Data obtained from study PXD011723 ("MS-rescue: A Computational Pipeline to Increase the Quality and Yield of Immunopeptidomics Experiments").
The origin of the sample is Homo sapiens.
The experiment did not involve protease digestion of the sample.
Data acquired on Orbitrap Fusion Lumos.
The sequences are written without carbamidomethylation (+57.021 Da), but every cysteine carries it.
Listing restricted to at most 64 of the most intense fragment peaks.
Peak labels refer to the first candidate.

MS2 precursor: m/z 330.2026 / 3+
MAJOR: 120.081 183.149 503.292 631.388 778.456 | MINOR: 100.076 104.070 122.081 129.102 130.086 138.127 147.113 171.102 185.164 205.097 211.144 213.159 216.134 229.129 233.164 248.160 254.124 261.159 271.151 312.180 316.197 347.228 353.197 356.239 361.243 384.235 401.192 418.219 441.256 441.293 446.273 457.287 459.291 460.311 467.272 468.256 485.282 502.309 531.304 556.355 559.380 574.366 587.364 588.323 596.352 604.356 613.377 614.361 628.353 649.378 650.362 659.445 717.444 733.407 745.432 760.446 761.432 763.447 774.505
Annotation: y6 = 631.388; y7 = 778.456; immonium F = 120.081; a2 = 183.149; internal LF-CO = 233.164; y1-H2O = 129.102; y6-NH3 = 614.361; y1-NH3 = 130.086; y6-H2O = 613.377; internal FGGR = 418.219; y5 = 574.366; y1 = 147.113; internal GGR = 271.151; y7-NH3 = 761.432; b2 = 211.144; y6++ = 316.197; y2 = 248.160; b6 = 628.353; y8++ = 446.273; y7-H2O = 760.446; internal FG = 205.097; internal GGRL = 384.235; y5-H2O = 556.355; internal LF = 261.159; y3 = 361.243
Candidates, best first:
  PLFGGRLTK (prob. 99%)
Molecular formula: C46H77N13O11
Calculated monoisotopic mass: 987.5866 Da
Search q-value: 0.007
Protein match: ATP-binding cassette sub-family D member 3 (ABCD3, P28288)
Protein's organism: Homo sapiens
Order not shown by the fragments: G5-R6